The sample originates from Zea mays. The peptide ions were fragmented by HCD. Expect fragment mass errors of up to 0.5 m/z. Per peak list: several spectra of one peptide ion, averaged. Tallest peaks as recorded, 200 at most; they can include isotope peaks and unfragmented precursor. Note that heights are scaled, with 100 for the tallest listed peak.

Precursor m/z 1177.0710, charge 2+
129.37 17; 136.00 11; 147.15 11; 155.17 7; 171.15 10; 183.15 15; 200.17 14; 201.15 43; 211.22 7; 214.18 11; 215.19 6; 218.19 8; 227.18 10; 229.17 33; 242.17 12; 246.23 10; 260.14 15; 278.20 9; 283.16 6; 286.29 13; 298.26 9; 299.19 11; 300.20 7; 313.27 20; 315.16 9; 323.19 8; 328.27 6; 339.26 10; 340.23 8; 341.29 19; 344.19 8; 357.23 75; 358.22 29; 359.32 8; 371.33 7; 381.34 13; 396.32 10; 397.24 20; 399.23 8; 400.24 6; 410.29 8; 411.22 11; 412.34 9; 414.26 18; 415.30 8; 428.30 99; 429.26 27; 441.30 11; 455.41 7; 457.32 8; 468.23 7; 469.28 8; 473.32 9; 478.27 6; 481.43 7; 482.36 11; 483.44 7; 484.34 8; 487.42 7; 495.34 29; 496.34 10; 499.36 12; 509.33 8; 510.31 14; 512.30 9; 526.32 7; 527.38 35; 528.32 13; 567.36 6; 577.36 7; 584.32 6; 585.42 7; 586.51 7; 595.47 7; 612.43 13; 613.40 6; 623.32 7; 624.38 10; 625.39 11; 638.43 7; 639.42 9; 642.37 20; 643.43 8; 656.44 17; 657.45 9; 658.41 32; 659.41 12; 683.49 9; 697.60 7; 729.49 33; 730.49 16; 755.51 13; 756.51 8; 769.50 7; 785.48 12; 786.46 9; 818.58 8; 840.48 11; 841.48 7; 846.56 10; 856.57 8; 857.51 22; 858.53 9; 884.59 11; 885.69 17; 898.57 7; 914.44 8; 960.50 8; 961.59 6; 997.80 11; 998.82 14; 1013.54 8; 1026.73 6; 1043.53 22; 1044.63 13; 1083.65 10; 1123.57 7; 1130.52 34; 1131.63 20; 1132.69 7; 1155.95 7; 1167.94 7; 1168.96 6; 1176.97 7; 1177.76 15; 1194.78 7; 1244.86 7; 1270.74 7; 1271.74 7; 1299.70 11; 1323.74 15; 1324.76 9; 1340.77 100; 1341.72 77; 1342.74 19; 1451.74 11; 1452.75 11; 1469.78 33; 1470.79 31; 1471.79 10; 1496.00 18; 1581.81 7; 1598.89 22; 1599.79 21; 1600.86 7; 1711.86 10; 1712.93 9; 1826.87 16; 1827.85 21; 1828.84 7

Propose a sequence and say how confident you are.
1. DLQAVDLEEPLSWQAYNYAK	very high

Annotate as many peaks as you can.
1340.77 y_11, 428.30 b_4, 1341.72 y_11 isotope, 357.23 b_3, 201.15 a_2, 527.38 b_5, 1130.52 y_9, 229.17 b_2, 1469.78 y_12, 729.49 y_6, 658.41 y_5, 1470.79 y_12 isotope, 495.34 y_4, 429.26 b_4 isotope, 1043.53 y_8, 1598.89 y_13, 857.51 y_7, 1599.79 y_13 isotope, 1827.85 y_15 isotope, 642.37 b_6, 1131.63 y_9 isotope, 1826.87 y_15, 730.49 y_6 isotope, 1323.74 y_11-NH3, 510.31 b_5-NH3, 200.17 y_2-H2O, 528.32 b_5 isotope, 755.51 b_7, 381.34 y_3, 1044.63 y_8 isotope, 499.36 a_5, 659.41 y_5 isotope, 147.15 y_1, 840.48 y_7-NH3, 1451.74 y_12-H2O, 411.22 b_4-NH3, 884.59 b_8, 625.39 b_6-NH3, 339.26 b_3-H2O, 496.34 y_4 isotope, 1711.86 y_14, 624.38 b_6-H2O, 858.53 y_7 isotope, 1712.93 y_14 isotope, 1324.76 y_11-NH3 isotope, 856.57 y_14++ or a_8, 643.43 b_6 isotope, 1013.54 b_9, 756.51 b_7 isotope, 410.29 b_4-H2O, 509.33 b_5-H2O, 218.19 y_2, 841.48 y_7-NH3 isotope, 211.22 b_2-H2O, 1581.81 y_13-NH3, 478.27 y_4-NH3

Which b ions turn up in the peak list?
b2, b3, b4, b5, b6, b7, b8 and b9.

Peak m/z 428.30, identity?
Ion b_4 is the peak at m/z 428.30: the first 4 residues (DLQA), charge 1+.

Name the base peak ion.
Assignment for m/z 1340.77: y_11, i.e. the last 11 residues (PLSWQAYNYAK), charge 1+.

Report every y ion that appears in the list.
y1, y2, y3, y4, y5, y6, y7, y8, y9, y11, y12, y13, y14 and y15.